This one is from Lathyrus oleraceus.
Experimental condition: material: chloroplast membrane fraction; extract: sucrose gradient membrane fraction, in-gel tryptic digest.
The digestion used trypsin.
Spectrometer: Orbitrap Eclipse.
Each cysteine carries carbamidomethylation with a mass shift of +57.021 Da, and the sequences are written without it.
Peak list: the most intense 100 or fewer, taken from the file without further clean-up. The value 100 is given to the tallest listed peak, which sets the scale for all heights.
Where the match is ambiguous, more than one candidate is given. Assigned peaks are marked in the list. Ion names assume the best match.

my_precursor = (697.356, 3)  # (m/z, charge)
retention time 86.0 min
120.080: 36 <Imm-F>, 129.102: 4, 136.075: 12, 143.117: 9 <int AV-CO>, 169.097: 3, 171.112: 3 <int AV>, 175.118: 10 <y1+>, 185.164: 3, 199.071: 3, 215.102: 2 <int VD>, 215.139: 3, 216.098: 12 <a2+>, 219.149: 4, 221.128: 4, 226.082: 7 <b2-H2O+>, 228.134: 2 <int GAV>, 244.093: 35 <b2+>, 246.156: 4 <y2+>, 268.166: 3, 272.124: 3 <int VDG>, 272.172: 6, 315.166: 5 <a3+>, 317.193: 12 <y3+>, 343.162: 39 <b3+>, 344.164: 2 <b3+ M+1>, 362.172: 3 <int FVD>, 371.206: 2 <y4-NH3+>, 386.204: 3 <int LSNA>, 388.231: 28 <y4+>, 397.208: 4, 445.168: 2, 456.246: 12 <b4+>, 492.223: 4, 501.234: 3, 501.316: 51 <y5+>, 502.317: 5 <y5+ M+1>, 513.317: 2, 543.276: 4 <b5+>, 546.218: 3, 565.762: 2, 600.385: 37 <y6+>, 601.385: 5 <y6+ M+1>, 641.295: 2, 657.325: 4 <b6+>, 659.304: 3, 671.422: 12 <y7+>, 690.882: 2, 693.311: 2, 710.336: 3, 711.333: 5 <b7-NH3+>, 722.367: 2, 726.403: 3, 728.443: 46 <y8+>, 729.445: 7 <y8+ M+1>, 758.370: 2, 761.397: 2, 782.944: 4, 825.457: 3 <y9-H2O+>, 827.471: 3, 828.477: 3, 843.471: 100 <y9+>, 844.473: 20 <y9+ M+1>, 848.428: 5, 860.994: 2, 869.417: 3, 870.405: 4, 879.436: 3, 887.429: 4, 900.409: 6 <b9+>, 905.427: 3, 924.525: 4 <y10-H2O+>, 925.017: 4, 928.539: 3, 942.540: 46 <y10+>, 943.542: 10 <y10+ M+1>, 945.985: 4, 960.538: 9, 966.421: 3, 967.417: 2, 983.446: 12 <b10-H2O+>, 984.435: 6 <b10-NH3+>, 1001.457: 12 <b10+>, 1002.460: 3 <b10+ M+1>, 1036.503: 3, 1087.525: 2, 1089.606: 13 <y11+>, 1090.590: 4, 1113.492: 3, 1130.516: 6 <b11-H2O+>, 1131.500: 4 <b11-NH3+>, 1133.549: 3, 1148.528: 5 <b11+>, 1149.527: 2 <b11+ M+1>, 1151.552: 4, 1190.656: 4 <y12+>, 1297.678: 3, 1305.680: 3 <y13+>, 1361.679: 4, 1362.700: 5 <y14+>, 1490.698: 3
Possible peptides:
#1 NEVLSNAGDTFVDGAVIAAAR 0.99
Mods: none | Chemical formula: C89H144N26O32 | Calculated monoisotopic mass: 2089.0440 Da | Intensity explained: 79% | Bond coverage: 19 of 20 | Protein's organism: Pisum sativum | Order not fixed by the main ion series: N1-E2